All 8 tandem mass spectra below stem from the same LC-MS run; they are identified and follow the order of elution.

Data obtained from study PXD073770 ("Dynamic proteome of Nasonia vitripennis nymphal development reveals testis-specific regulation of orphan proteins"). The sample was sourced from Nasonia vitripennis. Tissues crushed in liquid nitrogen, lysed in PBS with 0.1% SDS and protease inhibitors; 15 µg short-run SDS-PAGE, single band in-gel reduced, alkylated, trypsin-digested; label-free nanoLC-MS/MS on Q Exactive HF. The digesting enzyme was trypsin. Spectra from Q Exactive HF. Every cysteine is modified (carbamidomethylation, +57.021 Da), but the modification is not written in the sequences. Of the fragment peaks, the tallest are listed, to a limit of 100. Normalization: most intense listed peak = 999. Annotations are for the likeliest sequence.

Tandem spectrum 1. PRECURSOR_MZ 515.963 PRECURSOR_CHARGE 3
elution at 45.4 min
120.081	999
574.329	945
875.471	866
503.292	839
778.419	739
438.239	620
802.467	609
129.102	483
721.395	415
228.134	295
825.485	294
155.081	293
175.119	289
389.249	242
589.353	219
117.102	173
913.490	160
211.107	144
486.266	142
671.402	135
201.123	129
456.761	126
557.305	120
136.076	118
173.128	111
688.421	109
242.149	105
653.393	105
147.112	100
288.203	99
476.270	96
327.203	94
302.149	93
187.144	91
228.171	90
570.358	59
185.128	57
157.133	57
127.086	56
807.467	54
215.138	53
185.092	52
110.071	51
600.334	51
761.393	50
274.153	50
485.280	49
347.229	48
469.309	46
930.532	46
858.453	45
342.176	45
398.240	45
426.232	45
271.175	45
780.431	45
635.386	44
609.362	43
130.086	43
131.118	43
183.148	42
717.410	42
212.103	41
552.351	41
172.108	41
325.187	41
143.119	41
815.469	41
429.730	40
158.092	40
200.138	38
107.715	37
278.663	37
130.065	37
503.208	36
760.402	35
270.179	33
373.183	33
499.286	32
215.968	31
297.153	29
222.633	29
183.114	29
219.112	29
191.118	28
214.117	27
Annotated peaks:
immonium F: 120.081
int(PG-CO): 127.086
int(PG): 155.081
y1-NH3: 158.092
y1: 175.119
int(TL-CO): 187.144
int(FA-CO): 191.118
int(TL): 215.138
int(FA): 219.112
b2: 228.171
int(IQ): 242.149
y2-NH3: 271.175
y5-H2O++: 278.663
y2: 288.203
int(PGF): 302.149
b6-H2O++: 327.203
y3: 389.249
y8-NH3++: 429.730
y8++: 438.239
b4: 469.309
y4-H2O: 485.280
y4-NH3: 486.266
y4: 503.292
b5-H2O: 552.351
y5-NH3: 557.305
b5: 570.358
y5: 574.329
b6-H2O: 653.393
b6: 671.402
y6: 721.395
y7-H2O: 760.402
y7-NH3: 761.393
y7: 778.419
b8-H2O: 807.467
b8: 825.485
y8-NH3: 858.453
y8: 875.471
Candidate: VKIQTTPGFANTLR
Estimated confidence: 98%
Next best: none
Elemental formula: C69H116N20O20
Protein's organism: Nasonia vitripennis

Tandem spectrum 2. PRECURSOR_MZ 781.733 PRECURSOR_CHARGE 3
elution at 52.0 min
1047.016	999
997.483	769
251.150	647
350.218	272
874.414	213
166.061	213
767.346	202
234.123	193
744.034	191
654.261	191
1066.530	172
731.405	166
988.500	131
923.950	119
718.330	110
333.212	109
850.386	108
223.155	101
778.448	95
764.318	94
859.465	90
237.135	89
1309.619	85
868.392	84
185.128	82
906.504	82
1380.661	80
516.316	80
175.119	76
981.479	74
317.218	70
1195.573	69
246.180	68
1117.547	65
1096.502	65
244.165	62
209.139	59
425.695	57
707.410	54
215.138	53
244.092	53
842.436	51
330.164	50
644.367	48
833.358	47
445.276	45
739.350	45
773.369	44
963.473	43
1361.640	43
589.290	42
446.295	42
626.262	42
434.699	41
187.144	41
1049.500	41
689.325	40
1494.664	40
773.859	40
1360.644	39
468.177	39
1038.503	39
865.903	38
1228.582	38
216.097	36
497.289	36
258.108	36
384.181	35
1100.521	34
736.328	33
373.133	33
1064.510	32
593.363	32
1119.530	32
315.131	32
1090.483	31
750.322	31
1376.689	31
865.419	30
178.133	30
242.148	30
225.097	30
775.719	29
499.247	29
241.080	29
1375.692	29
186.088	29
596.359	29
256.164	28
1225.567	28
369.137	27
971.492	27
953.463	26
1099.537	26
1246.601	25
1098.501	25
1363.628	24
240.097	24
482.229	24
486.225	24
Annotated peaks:
y1: 175.119
int(HV-CO): 209.139
a2: 223.155
int(HV): 237.135
b2: 251.150
b3: 350.218
b4: 497.289
int(PSISN): 499.247
y5: 589.290
b5: 596.359
y6: 718.330
y19+++: 744.034
parent-H2O+++: 775.719
y7: 833.358
y15-H2O++: 865.419
y15-NH3++: 865.903
y15++: 874.414
y16++: 923.950
b17-NH3++: 963.473
y17++: 997.483
y18-NH3++: 1038.503
y18++: 1047.016
y13: 1494.664
Candidate: IHVFVPRPSISNYDETSPER
Estimated confidence: 90%
Next best: none
Elemental formula: C104H159N29O33
Looks chimeric with: HSENWITLDQEEQSQAQAVK (3+), giving b2 225.097, y2 246.180, y3 317.218, y4 445.276, y5 516.316, y6 644.367, b5 654.261, y7 731.405, b6 767.346, y8 859.465, b7 868.392, b8 981.479, y9 988.500, b9 1096.502, y10 1117.547

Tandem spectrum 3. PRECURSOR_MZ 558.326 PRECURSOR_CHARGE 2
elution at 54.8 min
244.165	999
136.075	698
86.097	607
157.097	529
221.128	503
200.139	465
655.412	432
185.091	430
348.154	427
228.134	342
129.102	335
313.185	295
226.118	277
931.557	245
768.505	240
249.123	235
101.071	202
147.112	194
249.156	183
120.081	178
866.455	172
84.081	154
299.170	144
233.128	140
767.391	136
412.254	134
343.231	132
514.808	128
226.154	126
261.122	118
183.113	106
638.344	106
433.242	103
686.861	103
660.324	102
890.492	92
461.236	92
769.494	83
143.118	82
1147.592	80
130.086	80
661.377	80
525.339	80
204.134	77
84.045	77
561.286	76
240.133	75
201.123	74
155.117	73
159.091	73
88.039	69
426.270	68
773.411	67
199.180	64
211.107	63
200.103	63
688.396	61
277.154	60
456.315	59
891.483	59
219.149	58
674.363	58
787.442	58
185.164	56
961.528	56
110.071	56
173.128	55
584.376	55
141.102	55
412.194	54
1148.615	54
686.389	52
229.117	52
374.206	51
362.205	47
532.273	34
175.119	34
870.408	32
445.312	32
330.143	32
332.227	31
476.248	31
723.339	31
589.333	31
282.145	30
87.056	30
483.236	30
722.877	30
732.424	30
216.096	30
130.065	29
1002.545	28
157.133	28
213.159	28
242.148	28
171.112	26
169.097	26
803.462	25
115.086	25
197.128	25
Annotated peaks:
immonium Q-NH3: 84.045
immonium K-NH3: 84.081
immonium L/I: 86.097
immonium Q: 101.071
y1-H2O: 129.102
y1-NH3: 130.086
immonium Y: 136.075
y1: 147.112
a2: 157.097
b2: 185.091
int(IV-CO): 185.164
int(VP): 197.128
int(AQ): 200.103
int(IV): 213.159
y2-H2O: 226.154
int(PY-CO): 233.128
int(QI): 242.148
y2: 244.165
int(YI-CO): 249.156
int(PY): 261.122
int(YI): 277.154
int(IAQ): 313.185
b3-H2O: 330.143
y3: 343.231
b3: 348.154
int(PYI): 374.206
int(AQIV): 412.254
int(IAQI): 426.270
a4: 433.242
y4: 456.315
b4: 461.236
int(YIAQ): 476.248
y9++: 514.808
b5: 532.273
y5: 584.376
y6: 655.412
b6: 660.324
b7: 773.411
y8: 931.557
Candidate: SPYIAQIVPK
Estimated confidence: 99%
Next best: none
Elemental formula: C53H86N12O14

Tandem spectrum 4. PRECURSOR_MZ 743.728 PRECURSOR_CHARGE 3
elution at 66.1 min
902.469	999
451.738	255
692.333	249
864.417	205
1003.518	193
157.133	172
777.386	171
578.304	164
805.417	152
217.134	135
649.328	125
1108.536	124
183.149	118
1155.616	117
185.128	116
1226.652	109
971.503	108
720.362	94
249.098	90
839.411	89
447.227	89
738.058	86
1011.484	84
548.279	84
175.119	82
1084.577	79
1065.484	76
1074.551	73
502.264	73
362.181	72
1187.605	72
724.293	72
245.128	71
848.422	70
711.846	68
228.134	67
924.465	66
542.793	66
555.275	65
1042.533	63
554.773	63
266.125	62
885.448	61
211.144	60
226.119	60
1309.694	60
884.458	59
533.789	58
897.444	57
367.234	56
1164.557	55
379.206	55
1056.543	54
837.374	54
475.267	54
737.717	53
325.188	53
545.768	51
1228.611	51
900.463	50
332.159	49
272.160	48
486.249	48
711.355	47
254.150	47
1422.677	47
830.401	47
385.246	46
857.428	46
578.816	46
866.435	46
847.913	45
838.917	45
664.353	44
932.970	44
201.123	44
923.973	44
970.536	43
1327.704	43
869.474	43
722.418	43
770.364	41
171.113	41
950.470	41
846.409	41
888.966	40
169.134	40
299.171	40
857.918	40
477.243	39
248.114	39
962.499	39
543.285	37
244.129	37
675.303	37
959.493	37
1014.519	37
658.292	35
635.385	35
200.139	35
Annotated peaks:
a2: 157.133
y1: 175.119
int(PL-CO): 183.149
b2: 185.128
int(LN-CO): 200.139
int(IS): 201.123
int(PL): 211.144
int(AAT-H2O): 226.119
int(LN): 228.134
int(AAT): 244.129
b3-H2O: 254.150
b3: 272.160
int(PLN): 325.188
b4-H2O: 367.234
b4: 385.246
y8++: 451.738
y4: 477.243
y9++: 502.264
b10-H2O++: 533.789
b10++: 542.793
b6: 635.385
b13++: 664.353
y6-NH3: 675.303
y6: 692.333
b7: 722.418
parent-H2O+++: 737.717
parent-NH3+++: 738.058
y7: 805.417
y16-NH3++: 857.918
y8-H2O: 884.458
y8-NH3: 885.448
y8: 902.469
b9: 970.536
y9: 1003.518
y19-NH3++: 1014.519
y10-H2O: 1056.543
y10: 1074.551
b10: 1084.577
b11: 1155.616
b12: 1226.652
b13-H2O: 1309.694
b13: 1327.704
Candidate: AISLIHSFTNAATPLNTNSTR
Estimated confidence: 99%
Next best: none
Elemental formula: C96H157N29O32

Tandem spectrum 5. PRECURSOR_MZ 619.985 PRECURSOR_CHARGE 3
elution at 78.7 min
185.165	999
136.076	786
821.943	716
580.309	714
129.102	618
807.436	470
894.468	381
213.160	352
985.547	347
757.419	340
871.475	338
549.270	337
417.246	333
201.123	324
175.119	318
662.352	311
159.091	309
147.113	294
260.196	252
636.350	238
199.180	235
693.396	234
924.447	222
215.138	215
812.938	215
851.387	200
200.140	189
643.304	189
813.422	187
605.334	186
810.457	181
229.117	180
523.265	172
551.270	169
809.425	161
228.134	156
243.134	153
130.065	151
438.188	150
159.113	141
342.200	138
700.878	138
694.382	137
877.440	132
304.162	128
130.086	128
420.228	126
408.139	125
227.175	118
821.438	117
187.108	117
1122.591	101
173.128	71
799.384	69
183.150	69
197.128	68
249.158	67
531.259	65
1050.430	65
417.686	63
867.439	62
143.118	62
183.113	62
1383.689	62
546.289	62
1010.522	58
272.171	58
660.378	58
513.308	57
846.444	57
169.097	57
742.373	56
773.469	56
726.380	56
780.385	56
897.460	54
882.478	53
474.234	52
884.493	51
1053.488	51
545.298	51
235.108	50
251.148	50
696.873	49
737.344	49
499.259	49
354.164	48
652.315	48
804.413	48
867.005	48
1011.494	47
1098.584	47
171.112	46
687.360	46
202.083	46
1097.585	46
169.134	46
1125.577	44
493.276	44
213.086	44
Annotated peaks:
immonium Y: 136.076
immonium W: 159.091
y1: 175.119
y2: 304.162
y3: 417.246
b6-NH3++: 417.686
b3: 438.188
b7-NH3++: 474.234
b4: 551.270
y4: 580.309
y5: 693.396
b5: 737.344
y6: 807.436
b6: 851.387
y7-NH3: 877.440
y7: 894.468
Candidate: WNHIWNLSNLYIER
Estimated confidence: 99%
Next best: none
Elemental formula: C87H124N24O22
Protein's organism: Nasonia vitripennis
Looks chimeric with: DKDQGVYEDFIECLK (3+), giving y1 147.113, y2 260.196, y3 420.228, y4 549.270, b6 643.304, y5 662.352, y6 809.425, y7 924.447, y8 1053.488

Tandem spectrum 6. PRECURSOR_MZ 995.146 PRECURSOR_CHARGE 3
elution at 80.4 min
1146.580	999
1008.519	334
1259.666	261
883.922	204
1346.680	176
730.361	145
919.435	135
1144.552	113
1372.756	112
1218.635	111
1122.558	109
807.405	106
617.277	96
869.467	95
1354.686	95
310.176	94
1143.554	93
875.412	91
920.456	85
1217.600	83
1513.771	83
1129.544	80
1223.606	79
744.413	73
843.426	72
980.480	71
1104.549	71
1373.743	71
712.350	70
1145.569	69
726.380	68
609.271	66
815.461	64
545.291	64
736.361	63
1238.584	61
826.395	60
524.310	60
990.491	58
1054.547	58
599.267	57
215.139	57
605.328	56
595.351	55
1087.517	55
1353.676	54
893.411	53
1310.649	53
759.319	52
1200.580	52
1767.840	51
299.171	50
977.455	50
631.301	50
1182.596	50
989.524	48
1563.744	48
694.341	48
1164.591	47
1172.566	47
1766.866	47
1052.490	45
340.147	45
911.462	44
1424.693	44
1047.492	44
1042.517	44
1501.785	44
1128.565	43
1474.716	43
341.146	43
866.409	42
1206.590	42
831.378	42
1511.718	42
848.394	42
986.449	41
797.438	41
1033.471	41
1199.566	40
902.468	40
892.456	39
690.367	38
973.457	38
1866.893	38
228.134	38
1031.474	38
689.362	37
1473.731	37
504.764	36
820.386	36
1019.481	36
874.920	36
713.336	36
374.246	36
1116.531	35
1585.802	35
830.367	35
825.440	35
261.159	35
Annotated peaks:
int(TI): 215.139
int(IN): 228.134
b3: 299.171
y2: 310.176
int(NPE): 341.146
y9++: 504.764
y4: 524.310
y5: 595.351
y6: 726.380
y7: 797.438
y16-H2O++: 826.395
y17-H2O++: 874.920
y17-NH3++: 875.412
y17++: 883.922
y8: 911.462
y18++: 919.435
b9-NH3: 973.457
y9-H2O: 990.491
y9: 1008.519
b10: 1047.492
y10-H2O: 1104.549
y10: 1122.558
b11-H2O: 1128.565
b11-NH3: 1129.544
y22++: 1144.552
b11: 1146.580
b12-H2O: 1199.566
b12-NH3: 1200.580
y11-NH3: 1206.590
b12: 1217.600
y11: 1223.606
y12: 1310.649
b14-H2O: 1353.676
y13: 1424.693
y14: 1511.718
y17: 1766.866
Candidate: AINPENGFFGVAPGTSNSTNPNAMATIYK
Estimated confidence: 99%
Next best: none
Elemental formula: C131H199N35O43S
Protein's organism: Nasonia vitripennis

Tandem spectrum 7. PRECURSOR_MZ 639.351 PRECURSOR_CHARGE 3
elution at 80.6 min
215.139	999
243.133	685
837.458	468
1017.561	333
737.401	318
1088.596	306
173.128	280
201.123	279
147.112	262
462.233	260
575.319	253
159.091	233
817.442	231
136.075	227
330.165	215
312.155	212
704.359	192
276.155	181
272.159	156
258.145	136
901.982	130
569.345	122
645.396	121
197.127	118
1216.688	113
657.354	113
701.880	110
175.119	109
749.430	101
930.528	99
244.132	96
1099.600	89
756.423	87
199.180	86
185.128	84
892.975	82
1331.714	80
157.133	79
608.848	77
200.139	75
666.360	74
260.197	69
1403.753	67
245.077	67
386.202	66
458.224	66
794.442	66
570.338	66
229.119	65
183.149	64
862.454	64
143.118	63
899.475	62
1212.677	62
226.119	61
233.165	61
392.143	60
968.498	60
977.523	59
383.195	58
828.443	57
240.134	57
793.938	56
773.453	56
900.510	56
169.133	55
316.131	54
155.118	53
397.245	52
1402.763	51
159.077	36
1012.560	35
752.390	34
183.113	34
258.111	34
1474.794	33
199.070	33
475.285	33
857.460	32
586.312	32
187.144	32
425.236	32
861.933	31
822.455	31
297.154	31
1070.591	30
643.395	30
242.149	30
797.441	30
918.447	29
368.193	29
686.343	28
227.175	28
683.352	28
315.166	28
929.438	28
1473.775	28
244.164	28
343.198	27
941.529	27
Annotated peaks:
y1: 147.112
int(LA-CO): 157.133
int(AS): 159.077
immonium W: 159.091
int(SL-CO): 173.128
int(SL-H2O): 183.113
int(LA): 185.128
int(LL-CO): 199.180
int(KA): 200.139
int(SL): 201.123
a2: 215.139
int(LL): 227.175
b2: 243.133
y2-H2O: 258.145
int(SLA): 272.159
y2: 276.155
b3-H2O: 312.155
int(ADK): 315.166
int(WE): 316.131
b3: 330.165
int(SLAA): 343.198
int(AADK): 386.202
b4-H2O: 425.236
y3: 462.233
y4: 575.319
y10++: 608.848
y11-H2O++: 657.354
y11++: 666.360
y5-H2O: 686.343
y12++: 701.880
y5: 704.359
y13++: 737.401
y14++: 793.938
y14++ M+1: 794.442
y6: 817.442
b8: 828.443
y15++: 837.458
y16-H2O++: 892.975
b9: 899.475
y16++: 901.982
y7: 930.528
b10-H2O: 968.498
y8: 1017.561
y9-H2O: 1070.591
y9: 1088.596
b11: 1099.600
b12: 1212.677
y10: 1216.688
y11: 1331.714
y12: 1402.763
y13: 1473.775
Candidate: LESLAADKASLLELWEK
Estimated confidence: 99%
Next best: none
Elemental formula: C87H142N20O28
Looks chimeric with: EDFIQGILNTK (2+), giving b2 245.077, b3 392.143, y4 475.285, y6 645.396, y7 773.453

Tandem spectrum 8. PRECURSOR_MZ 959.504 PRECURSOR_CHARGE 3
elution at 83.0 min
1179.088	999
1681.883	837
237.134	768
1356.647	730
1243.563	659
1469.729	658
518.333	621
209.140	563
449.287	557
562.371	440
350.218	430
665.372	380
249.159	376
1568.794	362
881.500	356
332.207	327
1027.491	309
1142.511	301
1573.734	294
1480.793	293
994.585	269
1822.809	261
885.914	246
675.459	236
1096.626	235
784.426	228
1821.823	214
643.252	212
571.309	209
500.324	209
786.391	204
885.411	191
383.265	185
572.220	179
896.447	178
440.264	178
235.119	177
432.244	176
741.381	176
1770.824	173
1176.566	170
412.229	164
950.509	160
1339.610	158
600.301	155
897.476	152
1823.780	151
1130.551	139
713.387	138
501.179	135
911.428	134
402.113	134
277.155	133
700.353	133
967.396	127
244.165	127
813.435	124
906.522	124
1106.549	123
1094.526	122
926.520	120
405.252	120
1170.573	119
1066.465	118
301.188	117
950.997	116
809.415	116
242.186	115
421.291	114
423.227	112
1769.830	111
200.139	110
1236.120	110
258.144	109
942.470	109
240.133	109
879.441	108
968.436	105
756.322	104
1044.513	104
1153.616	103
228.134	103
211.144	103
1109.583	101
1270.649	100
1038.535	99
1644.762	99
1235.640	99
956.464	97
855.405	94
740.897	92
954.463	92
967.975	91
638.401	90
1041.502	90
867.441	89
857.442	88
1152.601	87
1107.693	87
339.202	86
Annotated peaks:
b2: 242.186
y2-NH3: 258.144
y3: 412.229
y5: 638.401
y7: 881.500
b15++: 885.411
b15++ M+1: 885.914
y8: 994.585
b10: 1152.601
b15: 1769.830
b15 M+1: 1770.824
Candidate: KIPHIYDGDLMNEDQLLGWLLHQK
Estimated confidence: 90%
Next best: none
Elemental formula: C131H202N34O37S
Protein's organism: Nasonia vitripennis
Looks chimeric with: YIKLPPLYEIAPHYFYNSELFEK (3+), giving b2 277.155, b3 405.252, b4 518.333, y10 1339.610, y12 1573.734, y13 1644.762